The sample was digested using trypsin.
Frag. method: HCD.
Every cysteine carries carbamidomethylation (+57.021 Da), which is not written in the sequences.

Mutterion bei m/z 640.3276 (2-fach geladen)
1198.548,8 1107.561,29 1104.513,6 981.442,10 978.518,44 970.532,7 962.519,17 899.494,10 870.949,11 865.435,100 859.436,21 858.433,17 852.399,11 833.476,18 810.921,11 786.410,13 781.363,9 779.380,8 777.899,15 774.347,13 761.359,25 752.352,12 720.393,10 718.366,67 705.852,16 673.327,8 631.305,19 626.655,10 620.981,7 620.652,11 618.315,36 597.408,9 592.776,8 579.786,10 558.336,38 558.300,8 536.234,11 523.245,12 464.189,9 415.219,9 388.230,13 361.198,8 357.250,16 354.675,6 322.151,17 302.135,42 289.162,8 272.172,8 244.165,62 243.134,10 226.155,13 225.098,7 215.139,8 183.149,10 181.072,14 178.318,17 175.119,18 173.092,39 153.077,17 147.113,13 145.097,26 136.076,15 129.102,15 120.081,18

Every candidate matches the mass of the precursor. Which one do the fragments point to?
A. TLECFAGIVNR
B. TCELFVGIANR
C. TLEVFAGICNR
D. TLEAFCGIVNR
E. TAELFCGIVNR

Option: E; peptide: TAELFCGIVNR.

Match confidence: 99%
Ions assigned:
ion	m/z
y1	175.119
y2	289.162
y3	388.230
y5	558.336
y6	718.366
y7	865.435
y8	978.518
y9	1107.561
b2	173.092
b3	302.135
b4	415.219
a2	145.097
imm F	120.081